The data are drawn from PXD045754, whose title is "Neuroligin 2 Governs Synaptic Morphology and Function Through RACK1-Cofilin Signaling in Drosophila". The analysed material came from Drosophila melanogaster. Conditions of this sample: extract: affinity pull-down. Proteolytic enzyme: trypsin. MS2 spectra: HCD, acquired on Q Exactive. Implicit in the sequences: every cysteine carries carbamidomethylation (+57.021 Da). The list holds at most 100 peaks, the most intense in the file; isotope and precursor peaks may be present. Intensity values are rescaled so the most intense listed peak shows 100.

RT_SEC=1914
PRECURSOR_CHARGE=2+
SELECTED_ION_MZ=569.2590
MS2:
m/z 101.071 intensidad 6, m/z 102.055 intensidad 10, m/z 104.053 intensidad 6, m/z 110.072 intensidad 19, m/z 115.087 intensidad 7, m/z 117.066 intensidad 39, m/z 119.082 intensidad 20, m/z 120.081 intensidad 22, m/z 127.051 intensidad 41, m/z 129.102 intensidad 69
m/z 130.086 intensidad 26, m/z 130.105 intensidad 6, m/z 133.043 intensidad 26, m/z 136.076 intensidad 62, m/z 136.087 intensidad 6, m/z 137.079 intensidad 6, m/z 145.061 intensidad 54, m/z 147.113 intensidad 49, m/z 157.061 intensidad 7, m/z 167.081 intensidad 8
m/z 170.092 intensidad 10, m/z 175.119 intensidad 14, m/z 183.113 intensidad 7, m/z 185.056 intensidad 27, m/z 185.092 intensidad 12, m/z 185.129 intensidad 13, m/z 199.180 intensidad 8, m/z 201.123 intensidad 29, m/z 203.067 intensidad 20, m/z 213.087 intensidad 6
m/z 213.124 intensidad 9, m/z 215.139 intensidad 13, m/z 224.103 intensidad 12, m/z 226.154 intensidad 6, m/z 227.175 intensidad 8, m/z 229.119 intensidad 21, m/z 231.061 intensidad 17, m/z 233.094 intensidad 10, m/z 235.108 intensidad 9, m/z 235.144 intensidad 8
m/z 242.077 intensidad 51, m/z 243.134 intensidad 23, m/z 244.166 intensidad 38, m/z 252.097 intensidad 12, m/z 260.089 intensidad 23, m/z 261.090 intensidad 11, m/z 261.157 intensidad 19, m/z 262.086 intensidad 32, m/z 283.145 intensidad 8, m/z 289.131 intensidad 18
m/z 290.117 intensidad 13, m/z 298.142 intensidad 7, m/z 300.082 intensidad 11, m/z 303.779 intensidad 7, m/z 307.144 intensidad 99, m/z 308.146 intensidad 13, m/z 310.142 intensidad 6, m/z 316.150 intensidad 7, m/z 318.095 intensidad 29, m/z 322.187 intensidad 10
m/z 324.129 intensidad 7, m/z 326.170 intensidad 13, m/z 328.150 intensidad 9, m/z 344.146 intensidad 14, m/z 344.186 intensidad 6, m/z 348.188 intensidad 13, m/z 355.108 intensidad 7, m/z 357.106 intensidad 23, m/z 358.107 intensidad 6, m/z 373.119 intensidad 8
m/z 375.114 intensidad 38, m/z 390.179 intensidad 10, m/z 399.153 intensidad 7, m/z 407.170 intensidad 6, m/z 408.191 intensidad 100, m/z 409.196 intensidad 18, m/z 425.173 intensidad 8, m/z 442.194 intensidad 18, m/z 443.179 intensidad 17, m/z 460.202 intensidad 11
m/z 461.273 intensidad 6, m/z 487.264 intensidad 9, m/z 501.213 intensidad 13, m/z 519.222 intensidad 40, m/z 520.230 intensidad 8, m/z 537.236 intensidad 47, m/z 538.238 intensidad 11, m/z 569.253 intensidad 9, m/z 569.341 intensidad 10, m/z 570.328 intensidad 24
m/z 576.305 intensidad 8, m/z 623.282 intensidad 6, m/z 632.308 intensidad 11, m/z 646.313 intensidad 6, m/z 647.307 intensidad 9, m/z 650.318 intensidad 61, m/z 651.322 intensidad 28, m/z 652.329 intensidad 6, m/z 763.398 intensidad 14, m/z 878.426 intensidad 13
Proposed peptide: GSDDILETCK
Reliability: very high
Runners-up: none
PTMs: only the fixed ones | Theoretical neutral mass: 1136.5020 Da | Backbone bonds with an ion: 8 of 9 | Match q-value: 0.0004 | Protein match: GH08937p (ND-24, Q7JYN2) | Precursor neutral mass: 1136.503 Da | Order not fixed by the main ion series: G1-S2
Annotated peaks: y3 at 408.191, y2 at 307.144, y1-H2O at 129.102, y5 at 650.318, b2 at 145.061, b3-H2O at 242.077, y1 at 147.113, y4 at 537.236, b2-H2O at 127.051, y4-H2O at 519.222, a2 at 117.066, b4 at 375.114, internal-TC at 262.086, internal-SDD at 318.095, internal-DI-CO at 201.123, y5 isotope at 651.322, internal-SD-H2O at 185.056, Imm-C(cam) at 133.043, y1-NH3 at 130.086, internal-LE at 243.134, b4-H2O at 357.106, b3 at 260.089, internal-DI at 229.119, internal-SD at 203.067, y2-H2O at 289.131, y3 isotope at 409.196, internal-DD at 231.061, internal-DDI at 344.146, y6 at 763.398, y2-NH3 at 290.117, internal-LE-CO at 215.139, y7 at 878.426, y2 isotope at 308.146, y5-H2O at 632.308, y4 isotope at 538.238, internal-SDD-H2O at 300.082, y3-H2O at 390.179, Imm-E at 102.055, y4-H2O isotope at 520.230, internal-IL at 227.175, internal-IL-CO at 199.180, y1-H2O isotope at 130.105, b4-H2O isotope at 358.107, y5 2nd isotope at 652.329